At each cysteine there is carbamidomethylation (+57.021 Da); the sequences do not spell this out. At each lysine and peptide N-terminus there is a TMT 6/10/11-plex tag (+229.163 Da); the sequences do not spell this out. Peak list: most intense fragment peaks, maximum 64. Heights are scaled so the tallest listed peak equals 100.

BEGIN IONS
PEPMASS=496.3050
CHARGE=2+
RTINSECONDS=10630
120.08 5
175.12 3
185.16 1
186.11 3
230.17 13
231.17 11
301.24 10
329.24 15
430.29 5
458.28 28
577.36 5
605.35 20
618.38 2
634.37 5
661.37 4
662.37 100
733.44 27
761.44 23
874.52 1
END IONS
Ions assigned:
y2 +LV	231.17
b1 +V	329.24
b2 +E	458.28
b3 +F	605.35
b4 +G	662.37
b5 +V	761.44
b6 +L	874.52
a1	301.24
a2	430.29
a3	577.36
a4	634.37
a5	733.44
F immonium	120.08
cleaved tag	230.17
Sequences that fit: {"VEFGVLV": 0.99}
Theoretical neutral mass: 990.5953 Da | Precursor mass error: +0.2 ppm | Matched intensity: 95% | Cleavages seen: 6 of 6 | Protein match: Valine--tRNA ligase (VARS1, P26640) | Specificity: one end was not made by the enzyme | Order taken from the database: none

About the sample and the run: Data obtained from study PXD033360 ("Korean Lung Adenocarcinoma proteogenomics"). Species: Homo sapiens. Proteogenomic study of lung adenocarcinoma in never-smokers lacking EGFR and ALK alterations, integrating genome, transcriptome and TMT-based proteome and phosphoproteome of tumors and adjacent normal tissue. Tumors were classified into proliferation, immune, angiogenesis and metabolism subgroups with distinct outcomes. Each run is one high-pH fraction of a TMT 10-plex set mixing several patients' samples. Conditions of this sample: material: lung tissue; clinical group: never-smoker lung adenocarcinoma without EGFR or ALK alteration; extract: tryptic peptides, high-pH reversed-phase fraction, global proteome; fraction: 23. The digest was prepared with trypsin. Spectra were recorded on Q Exactive using HCD fragmentation.